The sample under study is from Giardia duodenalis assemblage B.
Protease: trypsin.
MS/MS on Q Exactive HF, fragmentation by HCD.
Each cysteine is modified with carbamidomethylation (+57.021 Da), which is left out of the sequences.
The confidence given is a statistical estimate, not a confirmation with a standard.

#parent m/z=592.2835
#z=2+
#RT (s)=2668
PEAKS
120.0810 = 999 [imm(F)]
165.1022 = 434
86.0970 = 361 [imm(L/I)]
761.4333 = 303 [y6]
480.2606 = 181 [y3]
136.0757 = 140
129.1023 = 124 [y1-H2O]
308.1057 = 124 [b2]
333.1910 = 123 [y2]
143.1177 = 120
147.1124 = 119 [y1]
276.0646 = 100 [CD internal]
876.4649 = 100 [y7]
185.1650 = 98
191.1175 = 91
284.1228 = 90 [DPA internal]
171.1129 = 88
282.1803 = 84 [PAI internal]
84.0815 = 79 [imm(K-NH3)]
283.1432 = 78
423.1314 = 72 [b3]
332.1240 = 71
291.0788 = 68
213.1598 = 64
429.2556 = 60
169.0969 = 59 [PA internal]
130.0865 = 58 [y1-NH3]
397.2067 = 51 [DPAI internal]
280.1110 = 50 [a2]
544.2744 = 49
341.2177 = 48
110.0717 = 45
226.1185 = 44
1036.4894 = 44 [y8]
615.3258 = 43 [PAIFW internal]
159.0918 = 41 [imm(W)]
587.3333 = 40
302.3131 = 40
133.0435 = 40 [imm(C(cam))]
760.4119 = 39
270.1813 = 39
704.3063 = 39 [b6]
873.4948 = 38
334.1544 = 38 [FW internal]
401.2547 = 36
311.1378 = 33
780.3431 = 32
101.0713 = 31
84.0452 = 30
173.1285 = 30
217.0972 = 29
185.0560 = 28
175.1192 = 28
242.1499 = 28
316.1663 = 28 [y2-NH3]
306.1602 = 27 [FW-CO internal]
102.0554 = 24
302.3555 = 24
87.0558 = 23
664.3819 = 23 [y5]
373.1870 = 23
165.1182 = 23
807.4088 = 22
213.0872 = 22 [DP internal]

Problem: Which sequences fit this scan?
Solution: FCDPAIFWK [near certain]

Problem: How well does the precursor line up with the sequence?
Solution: Error -0.6 ppm vs. calculated m/z 592.2839.

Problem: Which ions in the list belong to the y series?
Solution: y1, y2, y3, y5, y6, y7 and y8.

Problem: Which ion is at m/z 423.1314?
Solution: m/z 423.1314 represents b3, namely the first 3 residues (FCD), charge 1+.

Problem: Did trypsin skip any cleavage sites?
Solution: Missed cleavages: none.